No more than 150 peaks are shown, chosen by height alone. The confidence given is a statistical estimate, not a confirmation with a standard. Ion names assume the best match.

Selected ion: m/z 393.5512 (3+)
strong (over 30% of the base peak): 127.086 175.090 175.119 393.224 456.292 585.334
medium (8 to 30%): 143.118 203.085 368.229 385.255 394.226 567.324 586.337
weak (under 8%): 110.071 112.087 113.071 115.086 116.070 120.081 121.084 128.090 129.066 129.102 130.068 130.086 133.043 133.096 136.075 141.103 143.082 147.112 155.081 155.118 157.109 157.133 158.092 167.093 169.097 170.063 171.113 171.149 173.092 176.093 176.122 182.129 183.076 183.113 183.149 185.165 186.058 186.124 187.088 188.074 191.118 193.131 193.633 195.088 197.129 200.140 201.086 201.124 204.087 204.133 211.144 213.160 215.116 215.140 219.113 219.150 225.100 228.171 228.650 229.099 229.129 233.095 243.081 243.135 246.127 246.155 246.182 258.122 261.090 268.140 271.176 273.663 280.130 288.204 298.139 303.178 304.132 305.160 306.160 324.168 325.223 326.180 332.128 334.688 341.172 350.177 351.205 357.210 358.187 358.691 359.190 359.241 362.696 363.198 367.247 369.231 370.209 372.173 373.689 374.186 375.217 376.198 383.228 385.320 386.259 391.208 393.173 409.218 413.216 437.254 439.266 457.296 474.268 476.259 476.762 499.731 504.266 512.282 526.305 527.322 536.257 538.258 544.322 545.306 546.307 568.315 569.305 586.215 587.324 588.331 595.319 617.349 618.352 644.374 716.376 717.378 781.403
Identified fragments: 110.071 imm. H, 112.087 imm. R-NH3, 157.109 y1-H2O, 158.092 y1-NH3, 175.119 y1, 176.122 y1 isotope, 200.140 a2, 229.129 y2-NH3, 246.155 y2, 303.178 y3, 362.696 y7++, 363.198 y7++ isotope, 391.208 y8++, 437.254 b5-H2O, 476.259 y10++, 476.762 y10++ isotope, 587.324 y6, 588.331 y6 isotope, 781.403 y8
Assignment: QVGLGHGNLGAR
Conf.: 90%
Mods: none
Formula: C49H83N19O15
Theoretical neutral mass: 1177.6316 Da
Mass error: +0.1 ppm
Share of listed intensity explained: 9%
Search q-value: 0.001
Measured neutral mass: 1177.632 Da
Residues the ladder does not order: Q1-V2, G3-L4, G7-L9

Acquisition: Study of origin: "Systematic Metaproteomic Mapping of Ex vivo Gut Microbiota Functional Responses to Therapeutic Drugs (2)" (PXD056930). Sample conditions: organism: human gut metagenome; material: feces (ex vivo cultured gut microbiota). Proteolysis was carried out with trypsin. The instrument in this experiment was Orbitrap Exploris 480; ions were fragmented by HCD.